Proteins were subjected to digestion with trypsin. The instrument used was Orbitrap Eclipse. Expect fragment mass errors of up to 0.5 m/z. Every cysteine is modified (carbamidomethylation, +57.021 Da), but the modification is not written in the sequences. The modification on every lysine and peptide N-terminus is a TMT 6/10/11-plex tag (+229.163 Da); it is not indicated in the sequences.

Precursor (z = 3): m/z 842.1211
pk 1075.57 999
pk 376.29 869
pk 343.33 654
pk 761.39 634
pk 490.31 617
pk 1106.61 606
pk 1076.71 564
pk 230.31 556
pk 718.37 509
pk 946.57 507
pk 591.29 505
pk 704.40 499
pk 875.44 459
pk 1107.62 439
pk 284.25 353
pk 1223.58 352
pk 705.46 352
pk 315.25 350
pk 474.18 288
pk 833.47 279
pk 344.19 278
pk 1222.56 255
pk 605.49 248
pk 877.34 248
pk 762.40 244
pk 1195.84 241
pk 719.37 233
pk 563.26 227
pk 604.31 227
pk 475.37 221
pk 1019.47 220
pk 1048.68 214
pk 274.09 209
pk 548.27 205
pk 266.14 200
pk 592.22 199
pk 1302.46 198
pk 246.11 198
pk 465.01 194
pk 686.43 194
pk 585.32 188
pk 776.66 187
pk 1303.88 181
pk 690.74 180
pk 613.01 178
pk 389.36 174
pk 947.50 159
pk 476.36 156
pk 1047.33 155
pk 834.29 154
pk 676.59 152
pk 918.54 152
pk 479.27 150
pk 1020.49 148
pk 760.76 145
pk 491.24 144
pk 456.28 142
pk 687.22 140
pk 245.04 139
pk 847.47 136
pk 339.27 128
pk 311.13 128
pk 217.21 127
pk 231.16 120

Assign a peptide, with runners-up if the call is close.
IFTLGNAEFPVSWDNEVK
Reliability: 99%

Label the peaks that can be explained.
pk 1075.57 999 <b8>
pk 376.29 869 <y1>
pk 343.33 654 <b1>
pk 761.39 634 <b5>
pk 490.31 617 <b2>
pk 1106.61 606 <y7>
pk 1076.71 564 <b8 M+1>
pk 230.31 556 <?>
pk 718.37 509 <y4>
pk 946.57 507 <b7>
pk 591.29 505 <b3>
pk 704.40 499 <b4>
pk 875.44 459 <b6>
pk 1107.62 439 <y7 M+1>
pk 284.25 353 <?>
pk 1223.58 352 <?>
pk 705.46 352 <?>
pk 315.25 350 <a1>
pk 474.18 288 <?>
pk 833.47 279 <y5>
pk 344.19 278 <?>
pk 1222.56 255 <b9>
pk 605.49 248 <?>
pk 877.34 248 <?>
pk 762.40 244 <b5 M+1>
pk 1195.84 241 <?>
pk 719.37 233 <y4 M+1>
pk 563.26 227 <a3>
pk 604.31 227 <y3>
pk 475.37 221 <y2>
pk 1019.47 220 <y6>
pk 1048.68 214 <?>
pk 274.09 209 <?>
pk 548.27 205 <?>
pk 266.14 200 <?>
pk 592.22 199 <b3 M+1>
pk 1302.46 198 <?>
pk 246.11 198 <?>
pk 465.01 194 <?>
pk 686.43 194 <b4-18>
pk 585.32 188 <?>
pk 776.66 187 <?>
pk 1303.88 181 <?>
pk 690.74 180 <?>
pk 613.01 178 <?>
pk 389.36 174 <?>
pk 947.50 159 <b7 M+1>
pk 476.36 156 <?>
pk 1047.33 155 <?>
pk 834.29 154 <y5 M+1>
pk 676.59 152 <?>
pk 918.54 152 <a7>
pk 479.27 150 <?>
pk 1020.49 148 <y6 M+1>
pk 760.76 145 <?>
pk 491.24 144 <b2 M+1>
pk 456.28 142 <?>
pk 687.22 140 <?>
pk 245.04 139 <?>
pk 847.47 136 <a6>
pk 339.27 128 <?>
pk 311.13 128 <?>
pk 217.21 127 <?>
pk 231.16 120 <?>

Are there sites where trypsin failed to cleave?
Zero.

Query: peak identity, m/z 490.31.
The ion observed at m/z 490.31 is b2. It represents the first 2 residues (IF), charge 1+.

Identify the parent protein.
Actin-histidine N-methyltransferase (Setd3, Q91WC0), residues 408 to 425.